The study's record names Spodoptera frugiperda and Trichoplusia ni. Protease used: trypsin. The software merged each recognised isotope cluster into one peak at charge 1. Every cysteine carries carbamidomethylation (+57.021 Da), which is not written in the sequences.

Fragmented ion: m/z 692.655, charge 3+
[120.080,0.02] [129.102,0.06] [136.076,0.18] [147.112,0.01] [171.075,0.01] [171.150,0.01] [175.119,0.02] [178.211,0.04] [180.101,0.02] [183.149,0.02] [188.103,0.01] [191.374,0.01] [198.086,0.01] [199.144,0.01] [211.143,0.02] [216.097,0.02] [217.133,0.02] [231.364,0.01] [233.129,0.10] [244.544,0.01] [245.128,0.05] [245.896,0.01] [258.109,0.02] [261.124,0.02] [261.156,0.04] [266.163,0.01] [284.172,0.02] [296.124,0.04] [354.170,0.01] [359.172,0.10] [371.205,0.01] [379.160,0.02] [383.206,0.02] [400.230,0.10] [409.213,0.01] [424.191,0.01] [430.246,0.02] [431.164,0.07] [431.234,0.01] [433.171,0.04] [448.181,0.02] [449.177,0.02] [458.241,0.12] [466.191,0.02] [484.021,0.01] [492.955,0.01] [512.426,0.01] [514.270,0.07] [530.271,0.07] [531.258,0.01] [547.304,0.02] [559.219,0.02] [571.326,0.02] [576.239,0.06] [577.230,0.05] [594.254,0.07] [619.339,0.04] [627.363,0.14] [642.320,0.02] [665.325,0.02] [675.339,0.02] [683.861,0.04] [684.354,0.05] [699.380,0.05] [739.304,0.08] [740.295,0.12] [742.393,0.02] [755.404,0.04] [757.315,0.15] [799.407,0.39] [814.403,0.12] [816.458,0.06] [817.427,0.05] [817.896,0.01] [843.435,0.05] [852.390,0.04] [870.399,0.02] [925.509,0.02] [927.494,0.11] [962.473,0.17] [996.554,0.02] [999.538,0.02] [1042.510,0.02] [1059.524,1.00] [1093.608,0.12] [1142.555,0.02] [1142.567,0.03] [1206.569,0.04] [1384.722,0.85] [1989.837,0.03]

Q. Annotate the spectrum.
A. {"175.119": "y1", "400.230": "y4", "514.270": "y5", "627.363": "y6", "742.393": "y7", "799.407": "y8", "962.473": "y9", "1059.524": "y10", "530.271": "y10 2+", "1206.569": "y11", "216.097": "b2", "379.160": "b3", "466.191": "b4", "594.254": "b5", "757.315": "b6", "870.399": "b7", "383.206": "y4-NH3", "1042.510": "y10-NH3", "1142.555": "y11-CH4SO", "198.086": "b2-H2O", "448.181": "b4-H2O", "576.239": "b5-H2O", "577.230": "b5-NH3", "739.304": "b6-H2O", "740.295": "b6-NH3", "852.390": "b7-H2O", "188.103": "a2", "261.124": "internal IM(+15.99)", "424.191": "internal YIM(+15.99)", "433.171": "internal PYGD", "136.076": "imm(Y)"}

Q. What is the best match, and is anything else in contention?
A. QSYSQYIM(+15.99)PYGDLNPGAR
Estimated confidence: near certain

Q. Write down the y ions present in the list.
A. y1, y4, y5, y6, y7, y8, y9, y10 and y11.

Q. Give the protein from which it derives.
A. Maternal protein exuperantia (LOC118269149, A0A9R0DWZ9, Spodoptera frugiperda), residues 64 to 81 (shared; other genes: 1).

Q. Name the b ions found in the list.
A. b2, b3, b4, b5, b6 and b7.